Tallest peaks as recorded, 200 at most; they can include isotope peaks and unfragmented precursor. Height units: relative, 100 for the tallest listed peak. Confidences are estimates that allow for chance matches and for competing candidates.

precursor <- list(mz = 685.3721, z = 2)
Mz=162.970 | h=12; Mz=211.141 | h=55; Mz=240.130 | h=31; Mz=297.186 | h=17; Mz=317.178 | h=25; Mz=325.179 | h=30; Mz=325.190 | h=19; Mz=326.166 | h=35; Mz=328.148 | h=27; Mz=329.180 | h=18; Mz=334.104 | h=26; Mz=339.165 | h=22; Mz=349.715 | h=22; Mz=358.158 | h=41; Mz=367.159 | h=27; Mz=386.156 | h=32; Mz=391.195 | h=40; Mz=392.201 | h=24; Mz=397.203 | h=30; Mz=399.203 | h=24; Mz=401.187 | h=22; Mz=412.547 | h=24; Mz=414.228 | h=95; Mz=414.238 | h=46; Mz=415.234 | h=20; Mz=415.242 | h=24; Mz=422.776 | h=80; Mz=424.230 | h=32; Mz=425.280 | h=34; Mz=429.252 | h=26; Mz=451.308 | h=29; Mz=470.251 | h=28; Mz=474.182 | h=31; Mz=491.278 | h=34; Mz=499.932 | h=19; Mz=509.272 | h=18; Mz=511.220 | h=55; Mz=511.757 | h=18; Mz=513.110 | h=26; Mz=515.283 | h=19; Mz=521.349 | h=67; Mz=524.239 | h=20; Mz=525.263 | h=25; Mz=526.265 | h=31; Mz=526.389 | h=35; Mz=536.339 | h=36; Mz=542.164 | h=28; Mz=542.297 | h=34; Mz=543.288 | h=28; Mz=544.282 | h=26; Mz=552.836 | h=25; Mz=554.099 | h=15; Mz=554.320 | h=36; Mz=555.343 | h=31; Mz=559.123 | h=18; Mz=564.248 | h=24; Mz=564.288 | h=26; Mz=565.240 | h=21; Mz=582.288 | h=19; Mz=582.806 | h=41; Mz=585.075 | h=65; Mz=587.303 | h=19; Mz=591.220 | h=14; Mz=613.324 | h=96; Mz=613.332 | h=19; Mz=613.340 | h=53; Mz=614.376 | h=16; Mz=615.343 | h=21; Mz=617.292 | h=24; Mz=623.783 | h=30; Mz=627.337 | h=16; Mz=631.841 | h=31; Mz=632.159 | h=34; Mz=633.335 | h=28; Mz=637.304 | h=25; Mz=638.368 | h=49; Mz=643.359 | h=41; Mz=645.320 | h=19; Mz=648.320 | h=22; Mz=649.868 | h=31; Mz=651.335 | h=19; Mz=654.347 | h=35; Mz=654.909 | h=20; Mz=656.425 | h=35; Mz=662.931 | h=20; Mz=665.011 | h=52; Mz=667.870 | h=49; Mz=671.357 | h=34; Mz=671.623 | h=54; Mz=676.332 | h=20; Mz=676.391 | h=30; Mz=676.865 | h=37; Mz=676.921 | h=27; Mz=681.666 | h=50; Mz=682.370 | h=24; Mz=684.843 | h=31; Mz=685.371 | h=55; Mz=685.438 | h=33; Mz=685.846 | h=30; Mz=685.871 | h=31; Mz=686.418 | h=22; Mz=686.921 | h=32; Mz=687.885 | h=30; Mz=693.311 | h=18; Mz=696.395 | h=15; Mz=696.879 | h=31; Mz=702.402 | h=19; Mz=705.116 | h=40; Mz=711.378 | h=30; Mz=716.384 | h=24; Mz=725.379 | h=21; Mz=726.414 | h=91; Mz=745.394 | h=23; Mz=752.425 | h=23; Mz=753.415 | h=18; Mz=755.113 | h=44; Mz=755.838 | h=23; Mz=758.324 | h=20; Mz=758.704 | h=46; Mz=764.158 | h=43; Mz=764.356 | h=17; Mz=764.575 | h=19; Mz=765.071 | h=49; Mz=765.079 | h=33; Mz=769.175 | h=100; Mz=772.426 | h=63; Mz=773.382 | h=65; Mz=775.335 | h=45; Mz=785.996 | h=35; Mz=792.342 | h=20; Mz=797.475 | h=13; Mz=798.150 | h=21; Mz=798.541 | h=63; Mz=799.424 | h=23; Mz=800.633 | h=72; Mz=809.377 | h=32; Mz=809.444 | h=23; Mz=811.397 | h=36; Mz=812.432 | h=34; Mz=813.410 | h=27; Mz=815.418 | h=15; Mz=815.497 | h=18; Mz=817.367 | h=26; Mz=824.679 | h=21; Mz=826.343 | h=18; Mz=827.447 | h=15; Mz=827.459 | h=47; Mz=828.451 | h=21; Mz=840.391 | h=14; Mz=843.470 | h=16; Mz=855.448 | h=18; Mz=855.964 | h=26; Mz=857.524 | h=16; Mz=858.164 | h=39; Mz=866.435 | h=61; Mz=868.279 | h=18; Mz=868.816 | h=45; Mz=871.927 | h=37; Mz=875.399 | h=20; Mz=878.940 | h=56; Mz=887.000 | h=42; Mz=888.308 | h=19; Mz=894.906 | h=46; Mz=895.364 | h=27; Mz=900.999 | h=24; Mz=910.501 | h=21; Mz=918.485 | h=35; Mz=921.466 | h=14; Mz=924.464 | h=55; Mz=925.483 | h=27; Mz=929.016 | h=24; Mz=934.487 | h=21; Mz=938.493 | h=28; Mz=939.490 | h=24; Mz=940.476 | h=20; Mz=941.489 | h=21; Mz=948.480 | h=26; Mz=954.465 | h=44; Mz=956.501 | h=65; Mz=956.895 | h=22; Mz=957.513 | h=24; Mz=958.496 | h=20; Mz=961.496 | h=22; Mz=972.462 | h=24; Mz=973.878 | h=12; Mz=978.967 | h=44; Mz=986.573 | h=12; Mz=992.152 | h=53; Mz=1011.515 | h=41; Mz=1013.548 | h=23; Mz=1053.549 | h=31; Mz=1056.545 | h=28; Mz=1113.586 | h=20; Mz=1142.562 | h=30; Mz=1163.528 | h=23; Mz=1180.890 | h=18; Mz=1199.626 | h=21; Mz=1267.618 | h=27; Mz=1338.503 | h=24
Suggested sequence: NAKVEALTEPLNA
P(correct): 90%
Other contenders: nothing close
PTMs: none | Chemical formula: C59H100N16O21 | Calculated mass: 1368.7249 Da | Cleavages seen: 7 of 12 | Source protein: CKLF-like MARVEL transmembrane domain-containing protein 6 (Cmtm6, Q9CZ69) | Observed mass: 1368.730 Da
Fragment matches:
m/z 317.178: y3
m/z 414.238: y4
m/z 543.288: y5
m/z 828.451: y8
m/z 1056.545: y10
m/z 542.297: b5
m/z 613.324: b6
m/z 726.414: b7
m/z 827.459: b8
m/z 956.501: b9
m/z 1053.549: b10
m/z 397.203: y4-NH3
m/z 940.476: y9-NH3
m/z 525.263: b5-NH3
m/z 809.444: b8-H2O
m/z 938.493: b9-H2O
m/z 470.251: b9-NH3++
m/z 631.841: b12-H2O++
m/z 676.865: precursor-NH3++
m/z 685.371: precursor++
m/z 415.242: y4 iso1
m/z 685.871: precursor++ iso1
m/z 939.490: b9-H2O iso1

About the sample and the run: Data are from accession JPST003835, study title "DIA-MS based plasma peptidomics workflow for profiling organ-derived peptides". Organism of origin: Mus musculus. The sample: material: kidney; extract: endogenous peptide extract. Peptides analyzed as is, no protease digest. Instrument | timsTOF HT.